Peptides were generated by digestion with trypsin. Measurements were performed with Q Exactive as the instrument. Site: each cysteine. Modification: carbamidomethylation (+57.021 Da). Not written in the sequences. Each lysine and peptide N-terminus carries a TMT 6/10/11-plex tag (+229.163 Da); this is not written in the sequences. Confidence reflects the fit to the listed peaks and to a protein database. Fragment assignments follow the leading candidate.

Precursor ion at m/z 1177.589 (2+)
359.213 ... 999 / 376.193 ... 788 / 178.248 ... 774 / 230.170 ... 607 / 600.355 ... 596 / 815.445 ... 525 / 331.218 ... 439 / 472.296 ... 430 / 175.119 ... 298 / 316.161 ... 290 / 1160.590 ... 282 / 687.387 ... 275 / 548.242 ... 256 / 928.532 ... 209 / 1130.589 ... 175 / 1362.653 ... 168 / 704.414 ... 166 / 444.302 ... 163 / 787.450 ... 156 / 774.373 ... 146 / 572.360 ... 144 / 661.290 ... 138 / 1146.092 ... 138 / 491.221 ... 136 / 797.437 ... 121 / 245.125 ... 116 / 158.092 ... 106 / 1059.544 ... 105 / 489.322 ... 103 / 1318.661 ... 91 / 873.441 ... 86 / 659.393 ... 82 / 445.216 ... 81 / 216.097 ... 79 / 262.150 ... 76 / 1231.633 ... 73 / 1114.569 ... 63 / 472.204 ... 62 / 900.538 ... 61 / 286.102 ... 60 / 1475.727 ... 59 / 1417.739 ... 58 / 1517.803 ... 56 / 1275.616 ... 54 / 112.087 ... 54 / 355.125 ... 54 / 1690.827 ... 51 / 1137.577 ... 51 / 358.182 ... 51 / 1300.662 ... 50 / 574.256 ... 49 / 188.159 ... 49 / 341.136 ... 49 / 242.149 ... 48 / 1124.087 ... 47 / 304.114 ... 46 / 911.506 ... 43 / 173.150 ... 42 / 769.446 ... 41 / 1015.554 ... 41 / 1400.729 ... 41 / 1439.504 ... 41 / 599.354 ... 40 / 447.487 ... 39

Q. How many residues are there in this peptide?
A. Residue count: 19.

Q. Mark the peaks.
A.
175.119 → y1 +R
262.150 → y2 +S
376.193 → y3 +N
491.221 → y4 +D
359.213 → b1 +E
472.296 → b2 +L
600.355 → b3 +Q
687.387 → b4 +S
815.445 → b5 +Q
928.532 → b6 +I
1015.554 → b7 +S
1130.589 → b8 +D
1231.633 → b9 +T
1318.661 → b10 +S
1417.739 → b11 +V
158.092 → y1-NH3
245.125 → y2-NH3
358.182 → y3-H2O
574.256 → y5-CH4SO
661.290 → y6-CH4SO
774.373 → y7-CH4SO
873.441 → y8-CH4SO
1059.544 → y10-CH4SO
1160.590 → y11-CH4SO
1275.616 → y12-CH4SO
1362.653 → y13-CH4SO
1475.727 → y14-CH4SO
1690.827 → y16-CH4SO
797.437 → b5-H2O
911.506 → b6-NH3
1300.662 → b10-H2O
331.218 → a1
444.302 → a2
572.360 → a3
659.393 → a4
787.450 → a5
900.538 → a6
216.097 → int(QS)
242.149 → int(LQ)
286.102 → int(SDT-H2O)
304.114 → int(SDT)
112.087 → imm(R-NH3)
230.170 → intact tag

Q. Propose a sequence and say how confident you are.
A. ELQSQISDTSVVLSM[+15.9949]DNSR
Certainty: near certain

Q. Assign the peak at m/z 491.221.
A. For m/z 491.221, the assignment is y4: the last 4 residues (DNSR), charge 1+.

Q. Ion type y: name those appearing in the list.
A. y1, y2, y3 and y4.